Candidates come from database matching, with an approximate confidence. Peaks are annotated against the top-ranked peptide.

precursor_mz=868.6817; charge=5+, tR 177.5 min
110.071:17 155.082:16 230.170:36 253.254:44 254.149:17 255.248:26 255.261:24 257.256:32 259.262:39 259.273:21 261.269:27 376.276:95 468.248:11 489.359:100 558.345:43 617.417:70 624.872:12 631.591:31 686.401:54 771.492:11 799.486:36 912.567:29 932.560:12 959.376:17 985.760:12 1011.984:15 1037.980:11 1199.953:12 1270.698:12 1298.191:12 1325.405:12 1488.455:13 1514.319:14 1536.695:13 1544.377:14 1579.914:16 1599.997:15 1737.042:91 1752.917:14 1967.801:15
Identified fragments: 376.276 [y1 +K(tmt)], 489.359 [y2 +L], 617.417 [y3 +Q], 932.560 [y6 +DSL], 558.345 [b3 +(tmt)-SQL], 686.401 [b4 +Q], 799.486 [b5 +I], 912.567 [b6 +L], 771.492 [a5], 155.082 [int. PG], 254.149 [int. PGV], 468.248 [int. PGVVD], 110.071 [imm(H)], 230.170 [intact tag]
Interpretation: (tmt)-SQLQILNDQQQNLFHVLALHTEPGTPGVVDSLQLK(tmt) (fairly confident)
Modified residues: a TMT 6/10/11-plex tag on the N-terminus and a TMT 6/10/11-plex tag on K35 | Intensity explained: 49% | Protein: Poly [ADP-ribose] polymerase (MGAL_10B032600, A0A8B6CYA7) | Measured neutral mass: 4338.372 Da | Residues whose order the peaks leave open: S1-L3, N7-V29, D30-L32

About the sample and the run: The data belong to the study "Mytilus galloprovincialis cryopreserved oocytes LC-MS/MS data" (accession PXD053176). Species: Mytilus galloprovincialis. Conditions of this sample: material: oocytes; multiplexed conditions: seawater control, DMSO 1.5 M, ethylene glycol 1.5 M, each cryoprotectant with flash freezing or monitored slow freezing; fraction: 7. Enzyme: trypsin. Instrument: LTQ Orbitrap Elite.